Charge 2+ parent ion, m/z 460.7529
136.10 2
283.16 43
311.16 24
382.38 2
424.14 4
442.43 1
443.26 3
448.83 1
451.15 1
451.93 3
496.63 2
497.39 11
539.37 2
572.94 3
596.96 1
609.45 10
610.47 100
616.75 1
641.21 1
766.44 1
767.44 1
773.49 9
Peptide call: FYLDLNK[+8.0142] (99%)
Mods: a heavy SILAC label on K7
Molecular formula: C38[13C]6H65N7[15N]2O12
Cleavages seen: 5 of 6
Neutral mass: 919.491 Da
Order taken from the database: L5-N6
Ion assignments:
- imm Y, 136.10
- a2, 283.16
- b2, 311.16
- y3, 382.38
- b3, 424.14
- prec-H2O^2, 451.93
- y4, 497.39
- b4, 539.37
- y5, 610.47
- b6, 766.44
- y6, 773.49

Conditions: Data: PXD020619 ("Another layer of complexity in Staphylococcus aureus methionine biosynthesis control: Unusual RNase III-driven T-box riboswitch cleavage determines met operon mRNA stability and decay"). The biological material was derived from Staphylococcus aureus subsp. aureus str. Newman. Enzyme used for proteolysis: trypsin. Acquired with CID fragmentation. Expect fragment mass errors of up to 0.5 m/z.